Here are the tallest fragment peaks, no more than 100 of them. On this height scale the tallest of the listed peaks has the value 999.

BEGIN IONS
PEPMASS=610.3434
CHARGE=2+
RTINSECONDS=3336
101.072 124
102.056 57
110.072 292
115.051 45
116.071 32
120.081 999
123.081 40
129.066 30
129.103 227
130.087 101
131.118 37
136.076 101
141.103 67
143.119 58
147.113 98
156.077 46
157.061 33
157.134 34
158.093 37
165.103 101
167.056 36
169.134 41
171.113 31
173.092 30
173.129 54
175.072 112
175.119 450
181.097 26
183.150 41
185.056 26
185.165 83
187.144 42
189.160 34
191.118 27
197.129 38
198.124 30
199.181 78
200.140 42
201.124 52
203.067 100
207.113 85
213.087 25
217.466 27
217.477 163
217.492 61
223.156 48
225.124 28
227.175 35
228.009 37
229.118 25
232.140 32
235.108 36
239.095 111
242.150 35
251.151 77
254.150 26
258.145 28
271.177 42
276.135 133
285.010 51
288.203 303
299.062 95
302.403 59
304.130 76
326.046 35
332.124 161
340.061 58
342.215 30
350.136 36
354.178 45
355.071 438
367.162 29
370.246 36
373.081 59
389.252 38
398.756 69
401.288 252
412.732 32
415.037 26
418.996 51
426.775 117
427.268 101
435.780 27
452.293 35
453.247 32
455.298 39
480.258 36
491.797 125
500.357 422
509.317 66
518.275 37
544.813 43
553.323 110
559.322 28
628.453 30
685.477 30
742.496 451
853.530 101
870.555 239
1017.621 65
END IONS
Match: DSFQK[GG]VILR [50%]; else DSFQK[GG]VLLR [50%]
Fragment ions for the leading candidate:
imm(Q)	101.072
imm(F)	120.081
y1-NH3	158.093
a2	175.072
y1	175.119
b2-H2O	185.056
int. IL-CO	199.181
b2	203.067
int. SF-CO	207.113
int. IL	227.175
int. SF	235.108
y2-NH3	271.177
int. FQ	276.135
y2	288.203
b3-H2O	332.124
int. K[GG]V	342.215
b3	350.136
y3	401.288
y6-NH3++	427.268
y6++	435.780
int. K[GG]VI	455.298
y4	500.357
y7++	509.317
int. FQK[GG]	518.275
y5	742.496
y6-NH3	853.530
y6	870.555
y7	1017.621

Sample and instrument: Derived from Homo sapiens. The sample: strain: U2OS; material: cells; treatment: MG132 (proteasome inhibitor); dose: 10 µM; time: 4 h; medium: DMEM with 10% fetal bovine serum; extract: diGly (K-ε-GG) antibody enrichment; fraction: pool P1. enzyme=trypsin. Run on Q Exactive, fragmented with HCD.